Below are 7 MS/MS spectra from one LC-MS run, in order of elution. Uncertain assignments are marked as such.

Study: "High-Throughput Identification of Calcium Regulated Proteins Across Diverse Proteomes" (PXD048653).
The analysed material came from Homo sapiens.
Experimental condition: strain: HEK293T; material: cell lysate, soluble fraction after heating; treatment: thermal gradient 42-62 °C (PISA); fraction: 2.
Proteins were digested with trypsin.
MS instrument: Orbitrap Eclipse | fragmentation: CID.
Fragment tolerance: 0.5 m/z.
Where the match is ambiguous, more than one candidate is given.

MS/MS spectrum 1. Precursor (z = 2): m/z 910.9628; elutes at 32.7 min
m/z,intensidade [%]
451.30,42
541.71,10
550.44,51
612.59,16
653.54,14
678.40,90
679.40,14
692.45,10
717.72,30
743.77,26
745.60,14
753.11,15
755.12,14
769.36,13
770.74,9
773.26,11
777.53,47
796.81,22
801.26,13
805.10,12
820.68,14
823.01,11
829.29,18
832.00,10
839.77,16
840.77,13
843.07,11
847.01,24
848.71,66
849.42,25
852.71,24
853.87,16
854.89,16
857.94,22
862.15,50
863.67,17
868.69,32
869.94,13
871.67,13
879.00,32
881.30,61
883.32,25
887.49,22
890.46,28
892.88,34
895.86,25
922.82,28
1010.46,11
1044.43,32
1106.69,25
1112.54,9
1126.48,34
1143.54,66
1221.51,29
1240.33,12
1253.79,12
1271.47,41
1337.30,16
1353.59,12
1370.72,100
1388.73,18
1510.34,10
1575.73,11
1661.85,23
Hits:
1. DIQENDEEAVQVK[+304.2071] (firm, 99%)
Theoretical neutral mass: 1819.9124 Da
Cleavages seen: 7 of 12
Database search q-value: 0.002
Species: Homo sapiens
Interpreted peaks: b(12) at 1370.72 | y(3) at 678.40 | b(10) at 1143.54 | y(5) at 848.71 | y(2) at 550.44 | y(4) at 777.53 | y(1) at 451.30 | b(11) at 1271.47 | b(10)-NH3 at 1126.48 | b(9) at 1044.43 | y(8) at 1221.51 | y(7) at 1106.69 | y(3) iso1 at 679.40 | b(12)-NH3 at 1353.59 | y(11)-NH3 at 1575.73

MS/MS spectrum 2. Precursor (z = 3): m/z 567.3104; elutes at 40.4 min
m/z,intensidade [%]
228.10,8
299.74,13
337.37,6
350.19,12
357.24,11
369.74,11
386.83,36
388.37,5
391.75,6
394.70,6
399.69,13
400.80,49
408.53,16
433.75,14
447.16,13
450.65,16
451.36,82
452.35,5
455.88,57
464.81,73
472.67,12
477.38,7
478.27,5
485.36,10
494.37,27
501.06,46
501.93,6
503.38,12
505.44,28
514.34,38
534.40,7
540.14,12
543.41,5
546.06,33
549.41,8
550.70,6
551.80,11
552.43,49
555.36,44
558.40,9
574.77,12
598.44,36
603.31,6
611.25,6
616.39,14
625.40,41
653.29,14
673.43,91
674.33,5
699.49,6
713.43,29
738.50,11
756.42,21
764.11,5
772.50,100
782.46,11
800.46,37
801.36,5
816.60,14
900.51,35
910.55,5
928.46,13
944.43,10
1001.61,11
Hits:
1. [+304.2071]-GDPVVQSDM[+15.9949]K[+304.2071] (firm, 99%)
Theoretical neutral mass: 1698.9108 Da
Cleavages seen: 7 of 9
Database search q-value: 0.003
Species: Homo sapiens
Peptide ends: one end was not made by the enzyme
Interpreted peaks: b(5) at 772.50 | b(4) at 673.43 | y(1) at 451.36 | y(5)^2 at 464.81 | y(4)^2 at 400.80 | b(9)^2 at 625.40 | y(6)^2 at 514.34 | y(4) at 800.46 | b(5)^2 at 386.83 | y(2) at 598.44 | b(6) at 900.51 | y(3) at 713.43 | y(6)-H2O^2 at 505.44 | b(7)^2 at 494.37 | b(6)^2 at 450.65 | b(9)-H2O^2 at 616.39 | y(2)^2 at 299.74 | y(5) at 928.46 | y(4)-H2O at 782.46 | b(8)^2 at 551.80 | y(3)^2 at 357.24 | b(7)-H2O^2 at 485.36 | b(2) at 477.38 | y(4) iso1 at 801.36 | y(5)-H2O at 910.55 | b(4) iso1 at 674.33 | y(1) iso1 at 452.35

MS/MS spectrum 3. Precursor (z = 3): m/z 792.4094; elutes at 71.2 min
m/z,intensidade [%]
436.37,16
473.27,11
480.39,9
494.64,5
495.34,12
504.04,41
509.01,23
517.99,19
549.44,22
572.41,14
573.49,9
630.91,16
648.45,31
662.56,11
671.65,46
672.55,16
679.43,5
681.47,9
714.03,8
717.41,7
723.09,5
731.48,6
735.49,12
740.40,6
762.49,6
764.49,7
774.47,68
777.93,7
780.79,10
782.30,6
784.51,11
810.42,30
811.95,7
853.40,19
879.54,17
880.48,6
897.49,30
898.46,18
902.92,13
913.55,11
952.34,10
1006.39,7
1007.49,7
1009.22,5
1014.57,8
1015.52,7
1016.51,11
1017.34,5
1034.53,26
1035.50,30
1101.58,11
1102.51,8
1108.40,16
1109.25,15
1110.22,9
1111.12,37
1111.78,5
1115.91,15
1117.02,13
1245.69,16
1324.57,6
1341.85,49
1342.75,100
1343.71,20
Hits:
1. [+304.2071]-GTW[+31.9898]ESHPETTELVVLQGR (fair, 75%)
Interpreted peaks: y(14)-H2O^2 at 774.47 | y(12) at 1341.85 | y(12)^2 at 671.65 | b(4) at 810.42 | b(5) at 897.49 | b(6) at 1034.53 | y(10)-H2O^2 at 549.44 | b(6)^2 at 517.99 | b(12)^2 at 853.40 | b(5) iso1 at 898.46 | b(5)-H2O at 879.54 | b(8)^2 at 630.91 | y(5) at 572.41 | b(13)^2 at 902.92 | y(7) at 784.51 | b(6)-H2O at 1016.51 | y(4) at 473.27 | y(8) at 913.55 | y(12)-H2O^2 at 662.56 | b(14)^2 at 952.34 | b(3) at 681.47 | y(9) at 1014.57 | y(9) iso1 at 1015.52 | b(5)-H2O iso1 at 880.48 | b(10)-H2O^2 at 723.09 | b(6)-H2O iso1 at 1017.34

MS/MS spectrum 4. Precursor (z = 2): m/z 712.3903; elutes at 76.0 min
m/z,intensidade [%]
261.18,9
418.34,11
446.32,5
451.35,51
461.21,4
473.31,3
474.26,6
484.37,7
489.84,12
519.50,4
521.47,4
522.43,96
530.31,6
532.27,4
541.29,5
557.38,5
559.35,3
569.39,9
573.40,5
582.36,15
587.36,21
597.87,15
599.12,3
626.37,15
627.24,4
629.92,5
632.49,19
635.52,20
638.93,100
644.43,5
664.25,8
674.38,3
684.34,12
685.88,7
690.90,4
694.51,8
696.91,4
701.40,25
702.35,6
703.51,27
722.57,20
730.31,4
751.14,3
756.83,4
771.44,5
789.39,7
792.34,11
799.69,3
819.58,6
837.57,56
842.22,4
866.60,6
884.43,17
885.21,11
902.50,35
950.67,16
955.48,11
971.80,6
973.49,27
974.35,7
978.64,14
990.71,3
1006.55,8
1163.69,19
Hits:
1. GDGPFLDSLAK[+304.2071] (firm, 99%)
Theoretical neutral mass: 1422.7679 Da
Cleavages seen: 8 of 10
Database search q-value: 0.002
Species: Homo sapiens
Interpreted peaks: y(2) at 522.43 | y(5) at 837.57 | y(1) at 451.35 | b(9) at 902.50 | b(10) at 973.49 | p-H2O^2 at 703.51 | b(6) at 587.36 | y(4) at 722.57 | y(3) at 635.52 | b(9)-H2O at 884.43 | y(6) at 950.67 | y(8)^2 at 597.87 | y(9)^2 at 626.37 | b(7)-H2O at 684.34 | b(10)-H2O at 955.48 | b(6)-H2O at 569.39 | b(10) iso1 at 974.35 | b(8) at 789.39 | b(7) at 702.35 | y(5)-H2O at 819.58 | b(5) at 474.26 | a(5) at 446.32 | b(8)-H2O at 771.44 | a(7) at 674.38 | a(6) at 559.35

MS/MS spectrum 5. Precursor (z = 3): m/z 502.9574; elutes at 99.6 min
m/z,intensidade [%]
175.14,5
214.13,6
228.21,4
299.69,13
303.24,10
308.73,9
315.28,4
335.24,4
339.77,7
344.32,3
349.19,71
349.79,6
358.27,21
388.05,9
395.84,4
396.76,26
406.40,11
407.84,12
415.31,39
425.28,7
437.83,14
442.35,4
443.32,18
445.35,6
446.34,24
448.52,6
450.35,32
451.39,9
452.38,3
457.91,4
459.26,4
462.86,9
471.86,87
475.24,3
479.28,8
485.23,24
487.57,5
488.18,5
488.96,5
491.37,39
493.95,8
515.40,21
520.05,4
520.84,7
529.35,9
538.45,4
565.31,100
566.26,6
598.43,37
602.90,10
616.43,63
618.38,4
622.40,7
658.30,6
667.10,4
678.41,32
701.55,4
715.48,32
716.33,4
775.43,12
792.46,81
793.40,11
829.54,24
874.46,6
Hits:
1. [+304.2071]-PLTVNLDFQR (firm, 99%)
Theoretical neutral mass: 1505.8527 Da
Cleavages seen: 8 of 9
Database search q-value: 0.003
Species: Homo sapiens
Interpreted peaks: y(4) at 565.31 | b(6)^2 at 471.86 | y(6) at 792.46 | b(3) at 616.43 | b(5)^2 at 415.31 | b(3)-H2O at 598.43 | b(4) at 715.48 | y(3) at 450.35 | y(5) at 678.41 | y(6)^2 at 396.76 | y(7)^2 at 446.34 | b(5) at 829.54 | b(4)^2 at 358.27 | b(2) at 515.40 | y(6)-NH3 at 775.43 | b(5)-H2O^2 at 406.40 | y(6) iso1 at 793.40 | y(2) at 303.24 | b(8)^2 at 602.90 | y(3) iso1 at 451.39 | b(6)-H2O^2 at 462.86 | b(7)^2 at 529.35 | b(3)^2 at 308.73 | y(5)^2 at 339.77 | y(7)-NH3 at 874.46 | y(4) iso1 at 566.26 | y(1) at 175.14 | b(9)^2 at 667.10 | b(4) iso1 at 716.33

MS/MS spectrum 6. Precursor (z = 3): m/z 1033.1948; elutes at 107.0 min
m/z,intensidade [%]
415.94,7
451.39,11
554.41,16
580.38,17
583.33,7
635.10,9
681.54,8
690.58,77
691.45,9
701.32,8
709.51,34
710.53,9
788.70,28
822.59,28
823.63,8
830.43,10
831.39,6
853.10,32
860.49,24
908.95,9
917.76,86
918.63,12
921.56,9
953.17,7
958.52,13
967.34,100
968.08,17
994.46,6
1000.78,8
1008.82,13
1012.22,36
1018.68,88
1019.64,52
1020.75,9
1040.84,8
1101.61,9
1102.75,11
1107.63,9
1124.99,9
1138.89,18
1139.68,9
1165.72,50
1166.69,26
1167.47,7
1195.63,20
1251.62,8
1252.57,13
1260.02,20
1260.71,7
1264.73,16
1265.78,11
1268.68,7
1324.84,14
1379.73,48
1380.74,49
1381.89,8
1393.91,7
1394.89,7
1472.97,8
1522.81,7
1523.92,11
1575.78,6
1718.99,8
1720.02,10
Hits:
1. [+304.2071]-VW[+31.9898]AHYEEQPVEEVM[+15.9949]PVLEEK[+304.2071] (good, 85%)
Theoretical neutral mass: 3096.5611 Da
Cleavages seen: 13 of 19
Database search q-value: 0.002
Species: Homo sapiens
Interpreted peaks: b(13)^2 at 967.34 | y(6) at 1018.68 | b(12)^2 at 917.76 | b(8)^2 at 690.58 | y(6) iso1 at 1019.64 | y(7) at 1165.72 | b(8) iso1 at 1380.74 | b(8) at 1379.73 | y(3) at 709.51 | b(11)^2 at 853.10 | b(10)^2 at 788.70 | y(4) at 822.59 | y(7) iso1 at 1166.69 | b(18)^2 at 1260.02 | b(16)^2 at 1138.89 | y(2) at 580.38 | y(8) at 1264.73 | y(1) at 451.39 | y(8) iso1 at 1265.78 | b(4) at 830.43 | y(12) iso1 at 1720.02 | y(3) iso1 at 710.53 | y(5) at 921.56 | y(4) iso1 at 823.63 | b(7) at 1251.62 | y(12) at 1718.99 | y(6)-H2O at 1000.78 | b(14)^2 at 1040.84 | y(9) at 1393.91 | y(10) at 1522.81 | b(4)^2 at 415.94 | y(7)^2 at 583.33 | y(9) iso1 at 1394.89 | b(10) at 1575.78 | b(4) iso1 at 831.39

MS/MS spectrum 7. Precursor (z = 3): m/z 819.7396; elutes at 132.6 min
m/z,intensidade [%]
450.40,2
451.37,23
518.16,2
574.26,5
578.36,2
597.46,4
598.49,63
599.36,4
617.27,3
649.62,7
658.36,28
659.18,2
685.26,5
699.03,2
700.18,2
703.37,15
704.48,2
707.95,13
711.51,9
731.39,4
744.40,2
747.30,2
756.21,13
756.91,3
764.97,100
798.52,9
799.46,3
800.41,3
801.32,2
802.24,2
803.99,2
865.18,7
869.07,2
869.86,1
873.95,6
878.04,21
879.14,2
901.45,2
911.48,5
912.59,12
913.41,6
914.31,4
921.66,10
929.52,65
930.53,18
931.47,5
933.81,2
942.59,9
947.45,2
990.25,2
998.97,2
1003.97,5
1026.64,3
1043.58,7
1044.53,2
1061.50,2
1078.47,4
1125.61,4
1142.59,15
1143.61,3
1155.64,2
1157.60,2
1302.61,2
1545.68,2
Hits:
1. GQC[+57.0215]DLELINVC[+57.0215]NENSLFK[+304.2071] (firm, 99%)
Theoretical neutral mass: 2456.2000 Da
Cleavages seen: 11 of 17
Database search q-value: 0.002
Species: Homo sapiens
Interpreted peaks: y(10)^2 at 764.97 | b(8) at 929.52 | y(2) at 598.49 | y(8)^2 at 658.36 | y(1) at 451.37 | y(12)^2 at 878.04 | b(10) at 1142.59 | b(6) at 703.37 | y(9)^2 at 707.95 | y(10)-H2O^2 at 756.21 | y(5) at 912.59 | b(16)-H2O^2 at 921.66 | y(3) at 711.51 | y(13)^2 at 942.59 | y(4) at 798.52 | b(9) at 1043.58 | y(5) iso1 at 913.41 | b(15)^2 at 873.95 | b(8)-H2O at 911.48 | b(17)^2 at 1003.97 | b(5) at 574.26 | b(6)-H2O at 685.26 | b(10)-NH3 at 1125.61 | y(2) iso1 at 599.36 | b(10) iso1 at 1143.61 | y(7) at 1155.64 | y(7)^2 at 578.36 | y(9)-H2O^2 at 699.03 | b(11) at 1302.61 | b(13) at 1545.68 | b(9) iso1 at 1044.53 | b(6) iso1 at 704.48